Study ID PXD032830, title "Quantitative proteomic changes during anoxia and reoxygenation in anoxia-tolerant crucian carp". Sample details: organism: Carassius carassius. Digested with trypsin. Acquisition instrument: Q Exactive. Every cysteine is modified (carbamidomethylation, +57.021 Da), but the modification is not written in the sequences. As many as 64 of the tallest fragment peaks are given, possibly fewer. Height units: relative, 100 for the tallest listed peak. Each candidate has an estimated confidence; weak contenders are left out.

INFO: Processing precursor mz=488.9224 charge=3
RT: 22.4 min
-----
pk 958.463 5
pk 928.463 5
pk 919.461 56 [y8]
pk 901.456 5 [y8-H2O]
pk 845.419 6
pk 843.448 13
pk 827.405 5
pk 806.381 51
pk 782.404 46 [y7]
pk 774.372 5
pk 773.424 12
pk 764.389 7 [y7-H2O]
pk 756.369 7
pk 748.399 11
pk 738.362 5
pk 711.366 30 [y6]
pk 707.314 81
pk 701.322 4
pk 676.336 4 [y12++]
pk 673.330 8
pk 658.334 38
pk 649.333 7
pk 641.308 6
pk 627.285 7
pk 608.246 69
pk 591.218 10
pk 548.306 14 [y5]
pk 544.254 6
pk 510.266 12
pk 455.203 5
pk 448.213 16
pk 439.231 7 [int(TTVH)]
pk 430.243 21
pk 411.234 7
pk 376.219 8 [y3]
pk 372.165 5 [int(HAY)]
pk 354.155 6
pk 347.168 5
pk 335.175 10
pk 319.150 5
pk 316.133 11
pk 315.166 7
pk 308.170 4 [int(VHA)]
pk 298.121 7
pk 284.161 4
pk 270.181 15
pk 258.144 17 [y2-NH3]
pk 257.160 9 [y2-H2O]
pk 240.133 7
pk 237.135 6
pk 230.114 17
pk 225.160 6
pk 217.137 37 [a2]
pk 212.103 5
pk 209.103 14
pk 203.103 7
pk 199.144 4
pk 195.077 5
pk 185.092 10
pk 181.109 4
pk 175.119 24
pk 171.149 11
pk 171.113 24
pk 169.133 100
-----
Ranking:
* LMTTVHAYTATQK	very strong, 99%
PTMs: none
Chemical formula: C64H105N17O20S
Precursor mass error: +0.8 ppm
Explained intensity: 25%
Cleavages seen: 6 of 12
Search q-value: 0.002
Specificity: one end was not made by the enzyme